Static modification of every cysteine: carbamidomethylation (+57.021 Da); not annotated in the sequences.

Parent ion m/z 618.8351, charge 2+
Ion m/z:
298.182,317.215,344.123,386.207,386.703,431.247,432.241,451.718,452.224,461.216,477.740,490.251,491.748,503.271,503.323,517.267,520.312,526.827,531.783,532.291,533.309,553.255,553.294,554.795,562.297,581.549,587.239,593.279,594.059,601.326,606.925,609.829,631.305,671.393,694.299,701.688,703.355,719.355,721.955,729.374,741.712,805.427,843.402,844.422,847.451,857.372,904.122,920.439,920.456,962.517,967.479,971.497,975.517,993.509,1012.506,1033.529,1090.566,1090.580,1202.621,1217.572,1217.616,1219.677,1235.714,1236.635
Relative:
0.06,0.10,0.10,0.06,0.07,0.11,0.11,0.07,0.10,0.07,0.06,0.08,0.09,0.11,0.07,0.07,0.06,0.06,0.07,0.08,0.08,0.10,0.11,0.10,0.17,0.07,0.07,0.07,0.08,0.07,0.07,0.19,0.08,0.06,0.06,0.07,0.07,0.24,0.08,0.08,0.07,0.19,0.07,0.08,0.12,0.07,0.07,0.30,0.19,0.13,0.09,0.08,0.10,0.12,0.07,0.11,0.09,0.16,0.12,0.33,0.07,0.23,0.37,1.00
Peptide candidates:
* LREYKDDLGK: 98%
Elemental formula: C54H89N15O18
Error: +3.8 ppm
Share of listed intensity explained: 20%
Cleavages seen: 6 of 9
Residues the ladder does not order: L1-R2, E3-Y4, K5-D6
Interpreted peaks: {"y3": 317.215, "y4": 432.241, "y8": 967.479, "b4": 562.297, "b6": 805.427, "b7": 920.439, "b8": 1033.529, "b8++": 517.267, "b9": 1090.566, "y9-H2O++": 553.294, "b7-H2O++": 451.718, "precursor-H2O++": 609.829}

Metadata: Taxonomy: Chryseobacterium nematophagum. Recorded for this sample: material: culture supernatant (secreted proteins); time: overnight culture; extract: TCA precipitation. The enzyme used for digestion was trypsin. The instrument in this experiment was timsTOF HT.